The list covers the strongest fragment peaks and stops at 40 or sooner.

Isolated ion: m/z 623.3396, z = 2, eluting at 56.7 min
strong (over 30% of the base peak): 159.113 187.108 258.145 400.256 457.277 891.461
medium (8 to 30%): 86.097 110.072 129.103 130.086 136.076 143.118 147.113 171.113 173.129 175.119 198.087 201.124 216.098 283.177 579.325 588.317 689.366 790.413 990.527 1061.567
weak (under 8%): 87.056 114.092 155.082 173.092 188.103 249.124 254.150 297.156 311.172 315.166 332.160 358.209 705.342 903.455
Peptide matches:
- NTVLITDEAAAK - fairly high
PTMs: none; Formula: C53H92N14O20; Calculated monoisotopic mass: 1244.6612 Da; Bond coverage: 4 of 11
Annotated peaks: 86.097 immonium L/I | 87.056 a(1) | 129.103 y(1)-H2O | 130.086 y(1)-NH3 | 147.113 y(1) | 188.103 a(2) | 198.087 b(2)-H2O | 201.124 y(2)-NH3 | 216.098 b(2) | 297.156 b(3)-H2O | 315.166 b(3) | 705.342 y(7)
Further peaks fit a co-eluting peptide: SVAVTTTMGPGVK/2 at m/z 624.34, with 187.108 b(2) | 258.145 b(3) | 400.256 y(4) | 457.277 y(5) | 588.317 y(6) | 689.366 y(7) | 790.413 y(8) | 891.461 y(9) | 990.527 y(10) | 1061.567 y(11)

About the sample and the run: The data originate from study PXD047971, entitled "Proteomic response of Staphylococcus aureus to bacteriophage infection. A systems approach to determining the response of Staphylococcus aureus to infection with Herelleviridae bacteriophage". The sample originates from Staphylococcus aureus. Conditions of this sample: strain: SA191REV (sequence type 239); material: cells; medium: LB. The proteins underwent trypsin digestion. These spectra were measured on Q Exactive HF.